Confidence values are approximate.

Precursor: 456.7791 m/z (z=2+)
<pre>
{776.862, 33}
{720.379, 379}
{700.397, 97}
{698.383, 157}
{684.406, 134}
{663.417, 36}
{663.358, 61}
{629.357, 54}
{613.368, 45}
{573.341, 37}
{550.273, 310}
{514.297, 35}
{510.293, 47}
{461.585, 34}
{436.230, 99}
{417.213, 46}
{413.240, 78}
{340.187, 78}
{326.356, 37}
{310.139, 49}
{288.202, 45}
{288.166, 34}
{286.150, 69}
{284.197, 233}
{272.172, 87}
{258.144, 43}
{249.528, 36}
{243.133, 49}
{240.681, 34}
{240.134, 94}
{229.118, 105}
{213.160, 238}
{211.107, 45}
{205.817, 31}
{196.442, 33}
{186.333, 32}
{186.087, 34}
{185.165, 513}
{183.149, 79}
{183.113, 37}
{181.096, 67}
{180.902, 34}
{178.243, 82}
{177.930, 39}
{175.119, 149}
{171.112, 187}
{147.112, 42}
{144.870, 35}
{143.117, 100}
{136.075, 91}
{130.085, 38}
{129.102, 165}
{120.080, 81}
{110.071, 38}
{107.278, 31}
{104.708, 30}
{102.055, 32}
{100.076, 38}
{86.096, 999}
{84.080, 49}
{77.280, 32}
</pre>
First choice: VIAVLEP(ox)R (tentative, 40%)
Matched peaks:
  86.096 L/I immonium
  102.055 E immonium
  175.119 y1
  185.165 a2
  213.160 b2
  284.197 b3
  288.166 y2
  413.240 internal-AVLE
  417.213 y3
  629.357 y5
  700.397 y6

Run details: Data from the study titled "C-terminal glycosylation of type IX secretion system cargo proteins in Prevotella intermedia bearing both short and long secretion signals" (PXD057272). Biological source: Prevotella intermedia ATCC 25611 = DSM 20706. Recorded for this sample: strain: ATCC 25611; medium: brain-heart infusion and tryptic soy broth with hemin, vitamin K and cysteine; time: 24 h growth. Cleavage enzyme: trypsin. Spectra were acquired on Orbitrap Fusion Lumos.